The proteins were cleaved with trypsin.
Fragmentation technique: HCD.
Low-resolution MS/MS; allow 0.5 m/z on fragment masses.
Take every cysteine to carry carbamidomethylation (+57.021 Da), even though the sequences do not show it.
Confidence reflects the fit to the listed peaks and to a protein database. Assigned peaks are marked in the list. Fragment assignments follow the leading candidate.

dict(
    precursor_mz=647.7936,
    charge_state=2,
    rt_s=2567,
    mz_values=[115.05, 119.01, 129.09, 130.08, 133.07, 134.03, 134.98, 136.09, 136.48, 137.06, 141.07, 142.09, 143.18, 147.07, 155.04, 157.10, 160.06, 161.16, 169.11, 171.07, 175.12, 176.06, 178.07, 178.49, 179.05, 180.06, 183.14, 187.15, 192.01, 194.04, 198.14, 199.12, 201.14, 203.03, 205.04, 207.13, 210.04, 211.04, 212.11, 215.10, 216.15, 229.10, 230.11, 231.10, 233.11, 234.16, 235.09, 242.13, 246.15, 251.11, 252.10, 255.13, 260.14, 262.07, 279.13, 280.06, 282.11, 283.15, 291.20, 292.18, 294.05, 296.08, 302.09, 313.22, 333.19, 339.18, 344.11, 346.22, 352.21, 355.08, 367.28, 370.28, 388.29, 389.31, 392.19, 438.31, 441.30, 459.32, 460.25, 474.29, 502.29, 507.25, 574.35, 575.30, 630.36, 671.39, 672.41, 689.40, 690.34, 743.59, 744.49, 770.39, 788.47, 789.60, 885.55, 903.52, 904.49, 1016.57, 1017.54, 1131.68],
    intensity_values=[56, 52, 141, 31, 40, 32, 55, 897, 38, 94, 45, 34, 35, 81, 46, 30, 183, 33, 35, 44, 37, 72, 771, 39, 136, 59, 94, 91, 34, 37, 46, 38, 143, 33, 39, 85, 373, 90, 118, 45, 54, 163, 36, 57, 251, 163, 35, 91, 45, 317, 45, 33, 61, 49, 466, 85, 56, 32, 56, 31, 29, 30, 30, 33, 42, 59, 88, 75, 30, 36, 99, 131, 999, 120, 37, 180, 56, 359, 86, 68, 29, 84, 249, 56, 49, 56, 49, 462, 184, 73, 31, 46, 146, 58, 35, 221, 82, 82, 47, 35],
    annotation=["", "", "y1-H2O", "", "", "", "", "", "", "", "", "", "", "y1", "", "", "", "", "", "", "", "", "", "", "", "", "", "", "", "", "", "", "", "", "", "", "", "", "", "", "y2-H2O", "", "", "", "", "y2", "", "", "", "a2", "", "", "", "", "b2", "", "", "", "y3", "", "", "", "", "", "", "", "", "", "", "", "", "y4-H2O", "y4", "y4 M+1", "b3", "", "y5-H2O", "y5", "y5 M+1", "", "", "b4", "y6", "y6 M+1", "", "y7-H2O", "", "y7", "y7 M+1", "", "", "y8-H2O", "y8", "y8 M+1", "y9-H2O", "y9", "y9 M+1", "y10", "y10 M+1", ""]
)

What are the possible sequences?
YDLDVDDAPGSK
Conf.: 0.99
Also possible: nothing close